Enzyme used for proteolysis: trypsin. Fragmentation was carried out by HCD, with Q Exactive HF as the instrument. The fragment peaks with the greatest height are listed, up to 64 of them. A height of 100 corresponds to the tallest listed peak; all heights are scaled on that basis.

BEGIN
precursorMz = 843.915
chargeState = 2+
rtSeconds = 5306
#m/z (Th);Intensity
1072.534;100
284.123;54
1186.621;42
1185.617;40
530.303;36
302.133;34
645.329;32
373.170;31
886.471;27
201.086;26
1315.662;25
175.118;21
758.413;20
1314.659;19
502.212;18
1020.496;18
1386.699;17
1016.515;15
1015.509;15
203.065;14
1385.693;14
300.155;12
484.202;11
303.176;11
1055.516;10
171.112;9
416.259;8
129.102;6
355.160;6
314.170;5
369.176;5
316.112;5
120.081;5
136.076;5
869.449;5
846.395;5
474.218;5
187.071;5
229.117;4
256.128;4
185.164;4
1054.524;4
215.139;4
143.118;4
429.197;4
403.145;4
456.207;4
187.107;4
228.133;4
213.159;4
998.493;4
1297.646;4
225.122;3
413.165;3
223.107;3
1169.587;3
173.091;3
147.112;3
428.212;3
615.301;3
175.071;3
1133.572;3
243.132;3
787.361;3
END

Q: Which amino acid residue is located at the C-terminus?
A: R = arginine.

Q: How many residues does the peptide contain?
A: 15 residues in total.

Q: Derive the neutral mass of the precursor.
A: 1685.815 Da = 2 × (m/z − 1.00728).

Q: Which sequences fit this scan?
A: DSVAELGEQIDNLQR [99%]

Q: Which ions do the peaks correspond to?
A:
143.118  int(VA-CO)
171.112  int(VA)
173.091  int(AE-CO)
175.071  a2
175.118  y1
187.071  int(GE)
187.107  int(SV)
201.086  int(AE)
203.065  b2
215.139  int(EL-CO)
225.122  int(EL-H2O)
228.133  int(NL)
229.117  int(ID)
243.132  int(EL)
284.123  b3-H2O
300.155  int(VAE)
302.133  b3
303.176  y2
314.170  int(AEL)
355.160  b4-H2O
373.170  b4
416.259  y3
428.212  int(LGEQ)
429.197  int(ELGE)
474.218  a5
484.202  b5-H2O
502.212  b5
530.303  y4
615.301  b6
645.329  y5
758.413  y6
869.449  y7-NH3
886.471  y7
998.493  y8-NH3
1015.509  y8
1016.515  y8 13C
1054.524  y9-H2O
1055.516  y9-NH3
1072.534  y9
1185.617  y10
1186.621  y10 13C
1314.659  y11
1315.662  y11 13C
1385.693  y12
1386.699  y12 13C

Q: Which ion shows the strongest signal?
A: m/z 1072.534 represents y9, namely the last 9 residues (GEQIDNLQR), charge 1+.

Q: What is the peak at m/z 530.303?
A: The peak at m/z 530.303 belongs to y4, i.e. the last 4 residues (NLQR), charge 1+.

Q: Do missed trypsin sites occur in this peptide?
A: Zero.